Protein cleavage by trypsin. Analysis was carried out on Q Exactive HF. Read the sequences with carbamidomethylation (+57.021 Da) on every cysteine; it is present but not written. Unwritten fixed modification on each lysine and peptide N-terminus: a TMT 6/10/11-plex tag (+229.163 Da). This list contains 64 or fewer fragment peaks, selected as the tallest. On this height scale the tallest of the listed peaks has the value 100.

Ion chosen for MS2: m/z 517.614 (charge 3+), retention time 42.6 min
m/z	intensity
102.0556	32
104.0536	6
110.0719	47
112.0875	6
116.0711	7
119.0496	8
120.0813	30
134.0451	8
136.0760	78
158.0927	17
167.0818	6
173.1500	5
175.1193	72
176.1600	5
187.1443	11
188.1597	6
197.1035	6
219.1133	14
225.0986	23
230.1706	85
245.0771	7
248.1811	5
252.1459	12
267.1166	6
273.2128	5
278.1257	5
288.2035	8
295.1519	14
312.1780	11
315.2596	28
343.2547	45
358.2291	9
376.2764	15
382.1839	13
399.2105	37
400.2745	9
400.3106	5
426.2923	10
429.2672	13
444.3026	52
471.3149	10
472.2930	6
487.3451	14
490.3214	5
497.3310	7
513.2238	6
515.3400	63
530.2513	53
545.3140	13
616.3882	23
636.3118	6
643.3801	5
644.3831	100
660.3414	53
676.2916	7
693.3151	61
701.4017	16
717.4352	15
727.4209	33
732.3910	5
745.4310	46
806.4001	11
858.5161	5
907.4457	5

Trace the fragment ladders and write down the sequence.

Taking the precursor at m/z 517.614 with its charge of 3+, we get a neutral mass of 1549.820 Da.

From the C-terminus, the y series, with water plus one proton (19.018) as its origin:
y1 175.1193: +156.1015 = R
y2 312.1780: +137.0587 = H
y3 399.2105: +87.0325 = S
y4 530.2513: +131.0408 = M
y5 693.3151: +163.0638 = Y
y6 806.4001: +113.0850 = L/I
y7 907.4457: +101.0456 = T
Subtracting the last y ion from MH+: 643.38 = an open gap

In the b series, reading runs from the N-terminus and begins at a proton (1.007):
b1 343.2547: +342.2474 = L/I with the terminal +229.16
b2 444.3026: +101.0479 = T
b3 515.3400: +71.0374 = A
b4 644.3831: +129.0431 = E
b5 745.4310: +101.0479 = T
b6 858.5161: +113.0851 = L/I

Match: ITAETLYMSHR, calculated mass 1549.813 Da. Caveat: nothing in these steps tells L from I.

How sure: 0.99
Peak annotations:
imm(E)	102.0556
imm(M)	104.0536
imm(H)	110.0719
imm(R-NH3)	112.0875
imm(Y)	136.0760
y_1-NH3	158.0927
y_1	175.1193
SH-CO internal	197.1035
SH internal	225.0986
cleaved tag	230.1706
y_2-NH3	295.1519
y_2	312.1780
a_1	315.2596
b_1	343.2547
y_3-NH3	382.1839
y_3	399.2105
b_2-H2O	426.2923
b_2	444.3026
a_3	487.3451
b_3-H2O	497.3310
y_4-NH3	513.2238
b_3	515.3400
y_4	530.2513
a_4	616.3882
b_4	644.3831
y_5-NH3	676.2916
y_5	693.3151
a_5	717.4352
b_5-H2O	727.4209
b_5	745.4310
y_6	806.4001
b_6	858.5161
y_7	907.4457